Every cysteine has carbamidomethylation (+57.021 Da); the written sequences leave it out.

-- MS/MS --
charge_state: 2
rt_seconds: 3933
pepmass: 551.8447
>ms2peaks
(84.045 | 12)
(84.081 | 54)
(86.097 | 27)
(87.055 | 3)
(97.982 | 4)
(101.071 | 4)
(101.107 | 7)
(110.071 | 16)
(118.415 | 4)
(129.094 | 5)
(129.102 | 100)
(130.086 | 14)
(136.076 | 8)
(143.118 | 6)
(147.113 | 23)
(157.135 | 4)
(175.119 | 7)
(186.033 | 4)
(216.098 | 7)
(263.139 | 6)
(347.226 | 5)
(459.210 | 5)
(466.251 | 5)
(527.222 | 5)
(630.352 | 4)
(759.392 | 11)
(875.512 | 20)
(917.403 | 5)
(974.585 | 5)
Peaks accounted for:
147.113  y1
347.226  y3
875.512  y9
974.585  y10
129.102  y1-H2O
130.086  y1-NH3
101.107  a1
84.081  imm K-NH3
86.097  imm L/I
Hits:
  KVGTTGVITVK	0.90
Modifications: none | Precursor error: -0.8 ppm | Explained intensity: 67% | Bonds covered: 4 of 10

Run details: Species sampled: Caenorhabditis elegans. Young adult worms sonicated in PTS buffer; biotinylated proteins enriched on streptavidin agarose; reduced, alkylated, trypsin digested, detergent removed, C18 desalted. The sample: material: whole animals, neuronal proteins labelled by TurboID; genotype: pan-neuronal pkc-1(A160E) gain of function; pan-neuronal TurboID; time: young adult; extract: streptavidin-enriched proteins, total peptides. The peptides come from proteins digested with trypsin. These are HCD spectra acquired on Q Exactive HF.